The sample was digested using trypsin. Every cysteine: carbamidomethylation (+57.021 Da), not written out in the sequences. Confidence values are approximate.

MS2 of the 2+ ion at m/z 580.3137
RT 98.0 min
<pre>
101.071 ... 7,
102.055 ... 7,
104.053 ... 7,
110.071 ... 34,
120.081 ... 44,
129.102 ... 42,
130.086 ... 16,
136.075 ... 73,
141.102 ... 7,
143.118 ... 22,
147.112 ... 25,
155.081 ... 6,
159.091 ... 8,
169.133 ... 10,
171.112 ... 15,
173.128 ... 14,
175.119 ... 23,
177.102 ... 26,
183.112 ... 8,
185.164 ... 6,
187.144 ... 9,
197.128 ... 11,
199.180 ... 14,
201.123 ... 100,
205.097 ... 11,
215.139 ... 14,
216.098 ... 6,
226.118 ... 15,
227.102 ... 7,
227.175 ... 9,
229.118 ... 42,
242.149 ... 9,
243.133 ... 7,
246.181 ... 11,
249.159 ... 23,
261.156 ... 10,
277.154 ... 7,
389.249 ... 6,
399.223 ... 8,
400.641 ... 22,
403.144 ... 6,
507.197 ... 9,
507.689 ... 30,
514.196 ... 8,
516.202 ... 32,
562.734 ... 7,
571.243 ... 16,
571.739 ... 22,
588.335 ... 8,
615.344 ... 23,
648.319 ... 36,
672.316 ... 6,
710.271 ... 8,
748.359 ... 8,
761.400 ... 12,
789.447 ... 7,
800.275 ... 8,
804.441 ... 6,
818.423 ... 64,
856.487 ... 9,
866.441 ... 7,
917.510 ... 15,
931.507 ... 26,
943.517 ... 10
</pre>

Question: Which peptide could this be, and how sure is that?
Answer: DIIGLGSEEVK (0.99)

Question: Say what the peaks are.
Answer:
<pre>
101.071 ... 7 ?,
102.055 ... 7 imm(E),
104.053 ... 7 ?,
110.071 ... 34 ?,
120.081 ... 44 ?,
129.102 ... 42 y1-H2O,
130.086 ... 16 y1-NH3,
136.075 ... 73 ?,
141.102 ... 7 ?,
143.118 ... 22 ?,
147.112 ... 25 y1,
155.081 ... 6 ?,
159.091 ... 8 ?,
169.133 ... 10 ?,
171.112 ... 15 ?,
173.128 ... 14 ?,
175.119 ... 23 ?,
177.102 ... 26 ?,
183.112 ... 8 ?,
185.164 ... 6 ?,
187.144 ... 9 ?,
197.128 ... 11 ?,
199.180 ... 14 ?,
201.123 ... 100 a2,
205.097 ... 11 ?,
215.139 ... 14 ?,
216.098 ... 6 ?,
226.118 ... 15 ?,
227.102 ... 7 ?,
227.175 ... 9 ?,
229.118 ... 42 b2,
242.149 ... 9 ?,
243.133 ... 7 ?,
246.181 ... 11 y2,
249.159 ... 23 ?,
261.156 ... 10 ?,
277.154 ... 7 ?,
389.249 ... 6 ?,
399.223 ... 8 b4,
400.641 ... 22 ?,
403.144 ... 6 int. GSEE,
507.197 ... 9 ?,
507.689 ... 30 ?,
514.196 ... 8 ?,
516.202 ... 32 ?,
562.734 ... 7 ?,
571.243 ... 16 ?,
571.739 ... 22 ?,
588.335 ... 8 ?,
615.344 ... 23 ?,
648.319 ... 36 y6,
672.316 ... 6 ?,
710.271 ... 8 ?,
748.359 ... 8 ?,
761.400 ... 12 y7,
789.447 ... 7 ?,
800.275 ... 8 ?,
804.441 ... 6 ?,
818.423 ... 64 y8,
856.487 ... 9 ?,
866.441 ... 7 ?,
917.510 ... 15 ?,
931.507 ... 26 y9,
943.517 ... 10 ?
</pre>

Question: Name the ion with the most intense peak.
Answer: The signal at m/z 201.123 corresponds to a2, namely the first 2 residues (DI), charge 1+, minus CO.